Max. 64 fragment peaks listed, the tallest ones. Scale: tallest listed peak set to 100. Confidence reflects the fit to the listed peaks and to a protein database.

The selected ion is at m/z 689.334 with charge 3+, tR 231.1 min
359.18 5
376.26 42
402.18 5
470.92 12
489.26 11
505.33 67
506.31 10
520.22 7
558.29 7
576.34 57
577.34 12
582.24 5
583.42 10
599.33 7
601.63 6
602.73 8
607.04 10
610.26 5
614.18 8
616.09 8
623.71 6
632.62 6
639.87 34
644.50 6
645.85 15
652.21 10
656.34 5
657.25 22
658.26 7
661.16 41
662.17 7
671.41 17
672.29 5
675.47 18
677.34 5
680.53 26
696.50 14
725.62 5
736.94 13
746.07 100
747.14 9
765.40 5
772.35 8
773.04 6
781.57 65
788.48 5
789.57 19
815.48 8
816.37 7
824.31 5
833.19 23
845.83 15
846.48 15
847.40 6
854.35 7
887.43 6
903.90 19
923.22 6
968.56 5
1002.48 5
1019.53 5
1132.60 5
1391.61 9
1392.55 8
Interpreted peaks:
- 376.26: y1 +K[+229.1629]
- 505.33: y2 +E
- 576.34: y3 +A
- 675.47: y4 +V
- 610.26: y9^2
- 789.57: y12^2 +WAT
- 833.19: y13^2 +S
- 402.18: b3 +[+42.0106]-MDL
- 489.26: b4 +S
- 746.07: b13^2
- 781.57: b14^2 +A
- 845.83: b15^2 +E
- 359.18: y1-NH3
- 558.29: y3-H2O
- 657.25: b5-H2O
- 736.94: b13-H2O^2
- 772.35: b14-H2O^2
- 661.16: y10^2 or b11^2
- 696.50: y11^2 or b12^2
- 1391.61: b12 or y11
- 506.31: y2 isotope
- 577.34: y3 isotope
- 658.26: b5-H2O isotope
Proposed sequence: [+42.0106]-MDLSWATQESEAVAEK[+229.1629], 0.99
PTMs: acetylation on the N-terminus and a TMT 6/10/11-plex tag on K16; Monoisotopic mass: 2064.9877 Da; Species: Rattus norvegicus; Measured neutral mass: 2064.980 Da; Order not shown by the fragments: M1-L3, W5-T7, Q8-A12

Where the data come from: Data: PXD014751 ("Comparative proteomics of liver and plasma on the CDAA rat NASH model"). The biological material was derived from Rattus norvegicus. The sample: strain: Han Wistar (RjHan:WI); time: 12 weeks on diet; diet: CDAA and CSAA animals mixed in one TMT plex. Protease used: trypsin. Acquisition details: instrument Orbitrap Fusion Lumos, fragmentation CID. The fragment scans are low resolution (about ±0.5 m/z).